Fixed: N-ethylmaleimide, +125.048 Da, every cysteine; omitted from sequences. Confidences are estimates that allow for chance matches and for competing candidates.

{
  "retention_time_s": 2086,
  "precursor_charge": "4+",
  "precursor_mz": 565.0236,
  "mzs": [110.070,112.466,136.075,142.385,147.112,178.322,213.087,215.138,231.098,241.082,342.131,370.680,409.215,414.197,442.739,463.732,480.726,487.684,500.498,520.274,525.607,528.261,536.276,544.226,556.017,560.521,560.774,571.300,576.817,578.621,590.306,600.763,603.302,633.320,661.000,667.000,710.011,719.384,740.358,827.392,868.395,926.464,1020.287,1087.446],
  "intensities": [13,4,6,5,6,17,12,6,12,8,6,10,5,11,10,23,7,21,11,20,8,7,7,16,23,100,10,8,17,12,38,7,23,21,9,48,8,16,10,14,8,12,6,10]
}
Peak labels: imm(H) 110.070; a2 231.098; b2-H2O 241.082; b6 2+ 342.131; y6 2+ 370.680; y3 409.215; y7 2+ 414.197; y8 2+ 463.732; b9-H2O 2+ 487.684; y9 2+ 520.274; y14 3+ 525.607; y4-H2O 528.261; b10-H2O 2+ 544.226; precursor-H2O 4+ 560.521; precursor-NH3 4+ 560.774; y15 3+ 571.300; y10 2+ 576.817; y16 3+ 590.306; b11-H2O 2+ 600.763; y5 603.302; y17 3+ 633.320; y18 3+ 667.000; y19 3+ 710.011; y13 2+ 719.384; y6 740.358; y7 827.392; y8 926.464; b10-H2O 1087.446
Proposed sequence: EETEGHHGDILIVSHGHFSR
Probability correct: 0.99
Mods: none
Theoretical neutral mass: 2256.0672 Da
Precursor error: -0.8 ppm
Share of listed intensity explained: 77%
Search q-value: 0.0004

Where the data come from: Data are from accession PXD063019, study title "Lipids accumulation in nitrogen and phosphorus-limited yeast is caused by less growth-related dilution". Species listed for the study: Yarrowia lipolytica and Rhodotorula toruloides. Conditions of this sample: strain: IFO0880; material: cells; method: label-free data-dependent acquisition, Orbitrap Fusion Lumos. Proteolysis: trypsin. Dissociation method: HCD.